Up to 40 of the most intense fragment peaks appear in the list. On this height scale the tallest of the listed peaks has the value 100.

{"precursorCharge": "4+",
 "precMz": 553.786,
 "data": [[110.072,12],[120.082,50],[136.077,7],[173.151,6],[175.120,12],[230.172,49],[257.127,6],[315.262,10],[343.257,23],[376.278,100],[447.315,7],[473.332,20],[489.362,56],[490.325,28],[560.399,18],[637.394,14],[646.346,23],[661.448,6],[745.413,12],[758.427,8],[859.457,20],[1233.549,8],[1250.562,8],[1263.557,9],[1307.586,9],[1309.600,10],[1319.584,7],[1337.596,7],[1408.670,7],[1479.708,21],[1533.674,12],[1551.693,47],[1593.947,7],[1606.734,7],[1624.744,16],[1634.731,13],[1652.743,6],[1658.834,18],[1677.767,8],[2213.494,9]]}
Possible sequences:
#1 [TMT6plex]-IFFTNSGSESVDTALK[TMT6plex] + a calcium ion in place of two protons (+37.947 Da) (site open), probability 90%
Protein match: Aspartate aminotransferase family protein (aptA, Q0KEZ8)
Location: 108-123
Neutral mass: 2211.115 Da
Interpreted peaks:
120.082	imm. F
230.172	whole tag
315.262	a1
343.257	b1
376.278	y1
489.362	y2
490.325	b2
560.399	y3
637.394	b3
661.448	y4
1250.562	b9
1309.600	a10
1319.584	b10-H2O
1337.596	b10
1533.674	b12-H2O
1551.693	b12
1624.744	a13
1634.731	b13-H2O
1652.743	b13

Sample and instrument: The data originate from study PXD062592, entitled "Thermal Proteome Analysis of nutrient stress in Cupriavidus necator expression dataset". The analysed material came from Cupriavidus necator H16. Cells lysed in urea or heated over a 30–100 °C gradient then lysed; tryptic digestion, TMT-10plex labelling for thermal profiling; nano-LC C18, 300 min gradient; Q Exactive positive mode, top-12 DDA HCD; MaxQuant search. Protease used: trypsin. Analysis was carried out on Q Exactive. Fragment m/z values are singly charged equivalents where a charge could be assigned, and as recorded otherwise.